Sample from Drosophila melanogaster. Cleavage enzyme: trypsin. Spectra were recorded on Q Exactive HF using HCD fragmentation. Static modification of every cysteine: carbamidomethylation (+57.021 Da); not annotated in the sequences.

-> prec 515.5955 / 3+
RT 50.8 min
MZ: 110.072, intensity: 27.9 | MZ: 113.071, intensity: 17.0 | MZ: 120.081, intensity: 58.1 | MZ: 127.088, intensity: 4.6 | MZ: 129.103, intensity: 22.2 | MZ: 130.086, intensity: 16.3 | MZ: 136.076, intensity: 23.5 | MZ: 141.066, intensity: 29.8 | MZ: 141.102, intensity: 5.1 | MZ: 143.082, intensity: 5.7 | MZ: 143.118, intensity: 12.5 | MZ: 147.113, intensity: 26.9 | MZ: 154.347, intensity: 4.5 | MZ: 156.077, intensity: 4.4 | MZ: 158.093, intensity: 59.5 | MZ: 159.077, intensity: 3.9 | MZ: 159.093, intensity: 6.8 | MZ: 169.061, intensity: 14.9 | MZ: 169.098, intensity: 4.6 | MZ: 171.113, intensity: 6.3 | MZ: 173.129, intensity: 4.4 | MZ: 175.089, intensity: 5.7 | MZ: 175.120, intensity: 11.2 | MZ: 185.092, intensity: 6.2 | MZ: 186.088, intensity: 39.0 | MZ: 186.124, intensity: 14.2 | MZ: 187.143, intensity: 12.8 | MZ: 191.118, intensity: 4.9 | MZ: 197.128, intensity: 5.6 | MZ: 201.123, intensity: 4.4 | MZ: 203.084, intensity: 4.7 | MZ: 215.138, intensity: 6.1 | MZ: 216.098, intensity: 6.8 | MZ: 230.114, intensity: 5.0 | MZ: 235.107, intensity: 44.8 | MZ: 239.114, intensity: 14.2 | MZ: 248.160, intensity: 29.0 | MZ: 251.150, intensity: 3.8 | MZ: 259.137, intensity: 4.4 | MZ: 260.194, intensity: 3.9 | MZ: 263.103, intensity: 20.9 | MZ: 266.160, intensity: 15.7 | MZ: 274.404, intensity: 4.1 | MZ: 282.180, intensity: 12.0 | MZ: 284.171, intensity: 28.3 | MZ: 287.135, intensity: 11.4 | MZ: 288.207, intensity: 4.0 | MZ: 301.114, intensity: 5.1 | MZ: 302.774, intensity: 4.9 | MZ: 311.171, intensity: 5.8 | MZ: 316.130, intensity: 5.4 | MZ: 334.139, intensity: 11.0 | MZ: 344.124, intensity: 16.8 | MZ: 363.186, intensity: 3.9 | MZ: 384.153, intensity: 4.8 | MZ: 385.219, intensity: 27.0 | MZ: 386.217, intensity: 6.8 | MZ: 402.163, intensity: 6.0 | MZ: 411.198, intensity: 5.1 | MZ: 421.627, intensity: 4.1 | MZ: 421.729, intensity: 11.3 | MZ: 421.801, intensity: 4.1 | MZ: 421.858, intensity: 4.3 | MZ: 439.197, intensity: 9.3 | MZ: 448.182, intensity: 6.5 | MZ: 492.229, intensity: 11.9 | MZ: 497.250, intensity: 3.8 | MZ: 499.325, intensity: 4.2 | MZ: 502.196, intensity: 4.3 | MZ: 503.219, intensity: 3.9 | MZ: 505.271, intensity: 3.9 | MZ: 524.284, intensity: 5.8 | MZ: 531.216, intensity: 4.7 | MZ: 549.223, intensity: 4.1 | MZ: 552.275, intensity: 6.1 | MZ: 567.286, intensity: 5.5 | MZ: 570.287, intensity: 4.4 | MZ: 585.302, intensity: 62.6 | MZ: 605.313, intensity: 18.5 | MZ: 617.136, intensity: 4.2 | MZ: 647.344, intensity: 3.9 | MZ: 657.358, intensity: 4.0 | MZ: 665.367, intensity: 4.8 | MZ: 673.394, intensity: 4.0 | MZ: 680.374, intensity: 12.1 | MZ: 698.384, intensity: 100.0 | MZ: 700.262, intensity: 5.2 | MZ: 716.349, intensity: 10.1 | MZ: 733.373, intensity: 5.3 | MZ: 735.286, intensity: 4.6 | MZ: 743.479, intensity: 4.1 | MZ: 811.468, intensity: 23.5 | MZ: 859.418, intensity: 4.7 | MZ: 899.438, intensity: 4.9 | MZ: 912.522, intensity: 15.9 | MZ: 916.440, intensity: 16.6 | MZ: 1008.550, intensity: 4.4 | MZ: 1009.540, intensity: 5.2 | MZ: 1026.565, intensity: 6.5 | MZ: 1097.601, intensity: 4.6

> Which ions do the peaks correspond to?
ion	m/z
y1	147.113
y2	284.171
y3	385.219
y5	585.302
y6	698.384
y7	811.468
y8	912.522
y9	1026.565
y10	1097.601
b2	186.088
b3	301.114
b4	448.182
y1-H2O	129.103
y1-NH3	130.086
y2-H2O	266.160
y5-H2O	567.286
y6-H2O	680.374
y9-H2O	1008.550
y9-NH3	1009.540
y9-NH3++	505.271
b2-NH3	169.061
b5-NH3	502.196
a2	158.093
internal-TI-CO	187.143
internal-TI-H2O	197.128
internal-TI	215.138
internal-NT	216.098
internal-DF-CO	235.107
internal-TH	239.114
internal-DF	263.103
internal-ANT	287.135
internal-ADF	334.139
internal-AETH	439.197
imm(H)	110.072
imm(F)	120.081

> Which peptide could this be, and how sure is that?
NADFANTIIAETHK
How sure: secure

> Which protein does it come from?
Inorganic pyrophosphatase (Nurf-38, O77460), residues 262 to 275 (shared; other genes: 2).

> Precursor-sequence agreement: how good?
Computed m/z 515.5950, giving +1.0 ppm error.